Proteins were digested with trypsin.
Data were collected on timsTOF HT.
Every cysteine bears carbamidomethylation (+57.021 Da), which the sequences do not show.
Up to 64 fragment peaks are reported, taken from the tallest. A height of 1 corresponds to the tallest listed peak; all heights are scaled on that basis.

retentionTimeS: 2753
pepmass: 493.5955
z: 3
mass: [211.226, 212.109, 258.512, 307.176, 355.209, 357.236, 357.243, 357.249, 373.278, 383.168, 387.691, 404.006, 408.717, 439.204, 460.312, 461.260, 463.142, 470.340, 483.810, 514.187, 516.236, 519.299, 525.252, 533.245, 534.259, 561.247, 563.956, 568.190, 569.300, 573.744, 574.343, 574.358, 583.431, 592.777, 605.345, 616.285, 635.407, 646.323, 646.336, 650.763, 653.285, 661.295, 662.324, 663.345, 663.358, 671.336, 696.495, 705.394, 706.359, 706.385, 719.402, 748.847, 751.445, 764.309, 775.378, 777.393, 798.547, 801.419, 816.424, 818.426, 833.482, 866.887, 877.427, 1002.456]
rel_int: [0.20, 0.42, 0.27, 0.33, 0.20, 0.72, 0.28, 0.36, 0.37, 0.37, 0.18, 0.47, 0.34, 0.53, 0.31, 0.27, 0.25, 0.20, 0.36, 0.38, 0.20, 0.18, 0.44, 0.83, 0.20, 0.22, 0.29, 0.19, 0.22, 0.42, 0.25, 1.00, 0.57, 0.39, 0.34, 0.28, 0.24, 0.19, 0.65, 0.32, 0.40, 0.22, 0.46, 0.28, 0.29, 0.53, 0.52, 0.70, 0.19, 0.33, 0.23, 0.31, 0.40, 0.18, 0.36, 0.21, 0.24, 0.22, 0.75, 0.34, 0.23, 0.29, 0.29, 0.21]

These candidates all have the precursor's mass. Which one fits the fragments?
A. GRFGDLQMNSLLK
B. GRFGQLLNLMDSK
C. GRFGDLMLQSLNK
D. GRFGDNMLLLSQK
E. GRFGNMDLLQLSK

Answer: A

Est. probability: 0.99
Annotated peaks:
| m/z | ion |
|---|---|
| 373.28 | y3 |
| 460.31 | y4 |
| 574.36 | y5 |
| 705.39 | y6 |
| 533.25 | b5 |
| 646.34 | b6 |
| 387.69 | b7 2+ |
| 816.42 | y7-NH3 |
| 408.72 | y7-NH3 2+ |
| 1002.46 | b9-NH3 |